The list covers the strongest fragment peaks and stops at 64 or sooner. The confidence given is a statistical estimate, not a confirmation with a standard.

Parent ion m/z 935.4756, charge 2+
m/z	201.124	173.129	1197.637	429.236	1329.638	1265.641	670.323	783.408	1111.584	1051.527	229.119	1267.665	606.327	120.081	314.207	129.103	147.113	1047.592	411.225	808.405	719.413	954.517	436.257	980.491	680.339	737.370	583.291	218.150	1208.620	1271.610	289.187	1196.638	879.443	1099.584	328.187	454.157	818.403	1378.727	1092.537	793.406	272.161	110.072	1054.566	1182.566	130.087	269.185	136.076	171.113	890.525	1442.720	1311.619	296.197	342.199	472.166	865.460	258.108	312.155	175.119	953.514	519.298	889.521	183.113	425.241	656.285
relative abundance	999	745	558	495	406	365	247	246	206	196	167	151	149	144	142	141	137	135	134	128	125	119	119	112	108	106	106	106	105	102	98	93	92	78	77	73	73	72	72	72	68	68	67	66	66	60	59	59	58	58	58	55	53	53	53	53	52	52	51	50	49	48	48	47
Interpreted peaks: 147.113 = y1 +K, 218.150 = y2 +A, 289.187 = y3 +A, 436.257 = y4 +F, 583.291 = y5 +M(+15.99), 670.323 = y6 +S, 783.408 = y7 +L, 953.514 = y9 +GI, 1054.566 = y10 +T, 1111.584 = y11 +G, 1271.610 = y12 +C(+57.02), 201.124 = b2 +TV, 314.207 = b3 +L, 429.236 = b4 +D, 129.103 = y1-H2O, 130.087 = y1-NH3, 272.161 = y3-NH3, 606.327 = y6-CH4SO, 719.413 = y7-CH4SO, 889.521 = y9-CH4SO, 1311.619 = y13-NH3, 183.113 = b2-H2O, 296.197 = b3-H2O, 411.225 = b4-H2O, 173.129 = a2, 171.113 = int IG, 229.119 = int LD, 328.187 = int VLD, 120.081 = imm F
Likeliest peptide: TVLDIGC(+57.02)GTGILSM(+15.99)FAAK (firm)
PTMs: carbamidomethylation on C7 and oxidation on M14; Formula: C81H136N20O26S2; Calculated monoisotopic mass: 1868.9376 Da; Cleavages seen: 14 of 17; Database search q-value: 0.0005; Measured neutral mass: 1868.937 Da

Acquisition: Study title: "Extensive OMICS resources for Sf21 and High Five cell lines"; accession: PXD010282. Species listed for the study: Spodoptera frugiperda and Trichoplusia ni. Sample conditions: strain: Sf21; material: cells; extract: tryptic peptides, high pH reversed-phase prefractionated; method: MaxQuant Andromeda peak list, HCD FTMS. The protease used was trypsin. Fragment peaks have been charge-reduced to 1+ wherever their charge could be determined.